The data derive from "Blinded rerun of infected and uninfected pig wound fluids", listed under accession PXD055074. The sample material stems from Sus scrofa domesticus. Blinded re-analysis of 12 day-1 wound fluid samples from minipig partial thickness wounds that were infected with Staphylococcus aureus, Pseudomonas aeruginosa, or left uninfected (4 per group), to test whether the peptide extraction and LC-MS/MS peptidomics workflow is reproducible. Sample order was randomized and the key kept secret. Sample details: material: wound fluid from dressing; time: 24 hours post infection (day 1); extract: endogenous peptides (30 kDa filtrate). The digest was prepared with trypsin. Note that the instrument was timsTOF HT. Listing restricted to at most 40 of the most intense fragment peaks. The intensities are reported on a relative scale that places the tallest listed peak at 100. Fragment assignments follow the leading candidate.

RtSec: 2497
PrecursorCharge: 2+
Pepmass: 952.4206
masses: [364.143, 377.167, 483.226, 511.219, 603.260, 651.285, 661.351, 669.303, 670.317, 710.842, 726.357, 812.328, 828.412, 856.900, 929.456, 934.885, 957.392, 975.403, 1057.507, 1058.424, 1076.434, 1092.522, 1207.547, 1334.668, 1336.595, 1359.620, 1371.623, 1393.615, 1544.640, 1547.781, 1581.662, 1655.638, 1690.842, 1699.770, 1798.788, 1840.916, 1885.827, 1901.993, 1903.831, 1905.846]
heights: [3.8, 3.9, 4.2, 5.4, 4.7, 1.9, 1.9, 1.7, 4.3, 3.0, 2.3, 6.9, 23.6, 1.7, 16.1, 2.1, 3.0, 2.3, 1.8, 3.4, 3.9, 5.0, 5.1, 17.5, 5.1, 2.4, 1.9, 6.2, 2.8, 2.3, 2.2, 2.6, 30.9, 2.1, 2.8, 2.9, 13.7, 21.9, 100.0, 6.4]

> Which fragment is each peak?
377.167 is y4, 603.260 is y6 +PE, 828.412 is y8 +PK, 929.456 is y9 +T, 1092.522 is y10 +Y, 1207.547 is y11 +D, 1393.615 is y12 +W, 511.219 is b4, 812.328 is b6 +WD, 975.403 is b7 +Y, 1076.434 is b8 +T, 651.285 is b10(2+) +PK, 1798.788 is b15, 957.392 is b7-18, 1058.424 is b8-18, 483.226 is a4, 1903.831 is p

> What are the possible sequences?
FTDFWDYTPKPEPSSS, probability 99%

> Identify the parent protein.
Apolipoprotein C-III (APOC3, P27917), residues 81 to 96.

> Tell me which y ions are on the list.
y4, y6, y8, y9, y10, y11 and y12.